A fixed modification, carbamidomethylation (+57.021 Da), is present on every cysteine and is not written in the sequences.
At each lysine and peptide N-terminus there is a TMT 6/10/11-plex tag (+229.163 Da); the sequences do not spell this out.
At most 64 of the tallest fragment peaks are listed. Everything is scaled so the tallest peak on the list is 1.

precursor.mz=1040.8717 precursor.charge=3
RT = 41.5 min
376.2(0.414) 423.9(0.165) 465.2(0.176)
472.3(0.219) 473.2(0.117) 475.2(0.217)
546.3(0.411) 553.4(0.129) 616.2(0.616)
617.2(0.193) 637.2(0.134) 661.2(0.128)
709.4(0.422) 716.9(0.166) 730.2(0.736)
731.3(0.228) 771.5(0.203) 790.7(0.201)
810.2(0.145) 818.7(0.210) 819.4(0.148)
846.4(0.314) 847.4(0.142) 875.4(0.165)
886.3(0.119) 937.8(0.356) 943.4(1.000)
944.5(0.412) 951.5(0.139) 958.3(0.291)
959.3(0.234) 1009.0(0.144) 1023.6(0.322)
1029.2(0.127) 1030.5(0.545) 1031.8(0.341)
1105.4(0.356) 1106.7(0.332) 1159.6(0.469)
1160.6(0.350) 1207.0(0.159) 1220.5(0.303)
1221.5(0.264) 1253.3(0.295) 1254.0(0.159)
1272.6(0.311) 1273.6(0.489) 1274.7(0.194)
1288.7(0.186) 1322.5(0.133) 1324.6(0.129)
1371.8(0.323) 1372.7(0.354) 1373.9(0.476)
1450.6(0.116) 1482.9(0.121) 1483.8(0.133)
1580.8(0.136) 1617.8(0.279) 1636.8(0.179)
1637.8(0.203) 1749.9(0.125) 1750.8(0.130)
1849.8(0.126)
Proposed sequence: TGIDNPMFDTEEGIVLESPHYAVK
Match confidence: high, 99%
PTMs: only the fixed ones
Theoretical neutral mass: 3119.5891 Da
Precursor error: +1.3 ppm
Share of listed intensity explained: 65%
Bonds covered: 18 of 23
Protein's organism: Homo sapiens
Measured neutral mass: 3119.593 Da
Ions assigned: 943.4 -> y6, 730.2 -> b5, 616.2 -> b4, 1030.5 -> y7, 1159.6 -> y8, 709.4 -> y4, 376.2 -> y1, 944.5 -> y6 13C, 546.3 -> y3, 1105.4 -> b8, 1160.6 -> y8 13C, 1371.8 -> y10, 846.4 -> y5, 1272.6 -> y9, 1220.5 -> b9, 1253.3 -> y20²⁺, 958.3 -> b7, 1221.5 -> b9 13C, 731.3 -> b5 13C, 472.3 -> y6²⁺, 475.2 -> y2, 818.7 -> b13²⁺, 771.5 -> y12²⁺, 1637.8 -> b13 13C, 790.7 -> b12²⁺, 617.2 -> b4 13C, 1636.8 -> b13, 423.9 -> y5²⁺, 875.4 -> b14²⁺, 1207.0 -> b20²⁺, 847.4 -> y5 13C, 951.5 -> y15²⁺, 1750.8 -> b14 13C, 553.4 -> b8²⁺, 1749.9 -> b14, 1450.6 -> b11

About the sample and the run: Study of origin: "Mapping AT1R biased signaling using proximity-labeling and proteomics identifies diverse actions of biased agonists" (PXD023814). Organism: Homo sapiens. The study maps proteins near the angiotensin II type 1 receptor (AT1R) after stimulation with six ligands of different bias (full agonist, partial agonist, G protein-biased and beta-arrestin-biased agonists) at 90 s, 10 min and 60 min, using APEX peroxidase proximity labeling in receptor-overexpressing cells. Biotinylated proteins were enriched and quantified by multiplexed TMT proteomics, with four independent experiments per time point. Sample details: material: cells (streptavidin-enriched proximity-labeled proteins); genotype: doxycycline-inducible AT1R-APEX overexpression; extract: biotin-streptavidin enrichment; method: TMT multiplexed labeling, Orbitrap. The peptides result from digestion with trypsin. Fragmentation type: CID. The fragment scans are low resolution (about ±0.5 m/z).